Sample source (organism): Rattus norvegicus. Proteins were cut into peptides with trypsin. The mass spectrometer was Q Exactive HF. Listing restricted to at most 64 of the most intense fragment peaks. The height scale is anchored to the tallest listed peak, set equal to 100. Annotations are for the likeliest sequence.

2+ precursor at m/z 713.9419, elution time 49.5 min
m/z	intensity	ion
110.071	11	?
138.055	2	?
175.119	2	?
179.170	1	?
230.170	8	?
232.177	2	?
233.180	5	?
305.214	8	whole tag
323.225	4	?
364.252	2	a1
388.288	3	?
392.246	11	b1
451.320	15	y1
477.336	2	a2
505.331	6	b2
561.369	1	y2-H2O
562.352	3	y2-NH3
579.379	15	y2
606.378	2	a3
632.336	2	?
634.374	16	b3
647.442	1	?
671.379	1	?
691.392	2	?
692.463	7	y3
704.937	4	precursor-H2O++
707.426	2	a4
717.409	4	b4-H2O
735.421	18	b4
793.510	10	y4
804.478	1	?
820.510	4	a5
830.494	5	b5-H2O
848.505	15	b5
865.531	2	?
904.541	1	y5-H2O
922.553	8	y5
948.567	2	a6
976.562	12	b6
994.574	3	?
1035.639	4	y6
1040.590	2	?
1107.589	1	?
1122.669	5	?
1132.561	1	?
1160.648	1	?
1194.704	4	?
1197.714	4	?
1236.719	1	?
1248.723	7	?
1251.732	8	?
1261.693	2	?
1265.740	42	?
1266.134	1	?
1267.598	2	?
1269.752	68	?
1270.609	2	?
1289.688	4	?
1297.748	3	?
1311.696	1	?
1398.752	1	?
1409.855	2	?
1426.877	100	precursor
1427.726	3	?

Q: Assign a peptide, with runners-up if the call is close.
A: [TMTpro]-SIETIQK[TMTpro]
Assignment confidence: confident

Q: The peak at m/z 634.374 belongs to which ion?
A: The m/z 634.374 peak is b3, meaning the first 3 residues (SIE), charge 1+.